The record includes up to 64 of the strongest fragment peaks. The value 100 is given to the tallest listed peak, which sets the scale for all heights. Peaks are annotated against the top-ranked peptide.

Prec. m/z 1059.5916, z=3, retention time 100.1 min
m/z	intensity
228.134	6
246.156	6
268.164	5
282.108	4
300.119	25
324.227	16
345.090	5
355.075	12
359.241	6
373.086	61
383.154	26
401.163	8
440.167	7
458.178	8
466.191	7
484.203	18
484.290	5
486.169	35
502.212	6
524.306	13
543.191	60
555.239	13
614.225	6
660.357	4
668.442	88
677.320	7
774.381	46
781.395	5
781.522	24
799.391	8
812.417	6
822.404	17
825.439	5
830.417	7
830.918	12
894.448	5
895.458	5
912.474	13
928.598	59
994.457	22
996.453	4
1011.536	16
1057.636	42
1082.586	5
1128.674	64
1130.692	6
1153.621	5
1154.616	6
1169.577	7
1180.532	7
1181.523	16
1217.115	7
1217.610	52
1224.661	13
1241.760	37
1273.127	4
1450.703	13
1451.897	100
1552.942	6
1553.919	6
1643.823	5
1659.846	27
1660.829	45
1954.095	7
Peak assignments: 1451.897: y13, 668.442: y6, 1128.674: y10, 928.598: y8, 1057.636: y9, 1241.760: y11, 300.119: int PSD, 781.522: y7, 1011.536: b11, 324.227: int PIL, 1224.661: b14, 912.474: b10, 524.306: int PILAE, 799.391: b9, 401.163: int PSDT, 1154.616: b13+i, 1552.942: y14, 502.212: int PSDTT, 246.156: y2, 359.241: y3, 228.134: b3, 1153.621: b13, 895.458: b10-17, 1082.586: b12, 282.108: int PSD-18
Putative peptide: VGAISAANDLVAAAPSDTTPILAEFLPVIIAR, very high, 99%
Elemental formula: C144H238N36O44 | Precursor error: +1.2 ppm | Matched intensity: 49% | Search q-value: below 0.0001 | Source protein: Importin N-terminal domain-containing protein (PHATRDRAFT_29967, B7G8T5) | Protein positions: 528-559 | Residues whose order the peaks leave open: V1-A3, I4-D9, P15-T18, P20-I21, P27-I29, A31-R32

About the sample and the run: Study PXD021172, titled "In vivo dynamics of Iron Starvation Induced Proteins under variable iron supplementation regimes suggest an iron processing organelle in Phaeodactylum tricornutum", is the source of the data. Derived from Phaeodactylum tricornutum. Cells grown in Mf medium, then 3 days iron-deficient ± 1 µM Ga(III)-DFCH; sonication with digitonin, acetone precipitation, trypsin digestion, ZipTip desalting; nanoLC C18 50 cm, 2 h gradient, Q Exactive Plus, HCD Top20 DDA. Sample details: material: cells. Proteolysis was carried out with trypsin. Data were collected on Q Exactive Plus.